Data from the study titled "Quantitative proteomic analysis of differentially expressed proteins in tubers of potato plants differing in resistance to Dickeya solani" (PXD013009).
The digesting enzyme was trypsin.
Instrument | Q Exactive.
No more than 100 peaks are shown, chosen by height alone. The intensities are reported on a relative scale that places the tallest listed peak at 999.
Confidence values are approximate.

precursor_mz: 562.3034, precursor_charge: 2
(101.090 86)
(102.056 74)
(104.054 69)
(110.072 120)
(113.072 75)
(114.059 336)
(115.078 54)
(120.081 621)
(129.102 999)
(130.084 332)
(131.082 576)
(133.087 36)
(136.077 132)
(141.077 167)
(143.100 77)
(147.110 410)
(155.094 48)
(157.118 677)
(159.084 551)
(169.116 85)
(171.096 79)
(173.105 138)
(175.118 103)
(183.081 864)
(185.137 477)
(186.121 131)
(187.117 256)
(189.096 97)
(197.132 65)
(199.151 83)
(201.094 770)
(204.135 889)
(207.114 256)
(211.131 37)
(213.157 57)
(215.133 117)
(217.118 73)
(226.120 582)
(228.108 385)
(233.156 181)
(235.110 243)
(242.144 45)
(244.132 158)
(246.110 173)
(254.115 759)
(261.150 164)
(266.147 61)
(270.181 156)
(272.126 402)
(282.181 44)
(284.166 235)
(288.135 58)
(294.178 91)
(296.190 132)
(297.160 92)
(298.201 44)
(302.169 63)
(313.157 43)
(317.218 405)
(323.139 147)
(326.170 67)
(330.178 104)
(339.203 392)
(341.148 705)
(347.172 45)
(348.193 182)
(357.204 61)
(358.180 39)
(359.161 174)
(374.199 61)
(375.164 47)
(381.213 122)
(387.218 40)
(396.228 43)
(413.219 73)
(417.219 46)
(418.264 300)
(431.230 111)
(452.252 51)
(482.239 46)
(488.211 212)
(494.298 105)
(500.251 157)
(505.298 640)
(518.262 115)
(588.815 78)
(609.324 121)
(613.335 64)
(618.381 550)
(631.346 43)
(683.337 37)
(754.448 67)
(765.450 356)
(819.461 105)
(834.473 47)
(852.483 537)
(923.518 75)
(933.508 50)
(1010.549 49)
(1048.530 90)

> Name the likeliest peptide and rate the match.
(ac)-ASASFLSTIGK [very high]

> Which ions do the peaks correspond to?
129.102 y1-H2O, 204.135 y2, 254.115 b3-H2O, 341.148 b4-H2O, 505.298 y5, 120.081 immonium F, 618.381 y6, 852.483 y8, 147.110 y1, 317.218 y3, 272.126 b3, 765.450 y7, 130.084 y1-NH3, 418.264 y4, 488.211 b5-H2O, 348.193 int(SFL), 246.110 int(SAS), 244.132 a3, 186.121 y2-H2O, 330.178 int(SFL-H2O), 923.518 y9, 302.169 int(LST), 1010.549 y10, 834.473 y8-H2O

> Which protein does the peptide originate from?
Short chain alcohol dehydrogenase (KY290_006033, A0ABQ7WFV0), residues 11 to 21; the same sequence is also encoded elsewhere (other genes: 1).

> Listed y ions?
y1, y2, y3, y4, y5, y6, y7, y8, y9 and y10.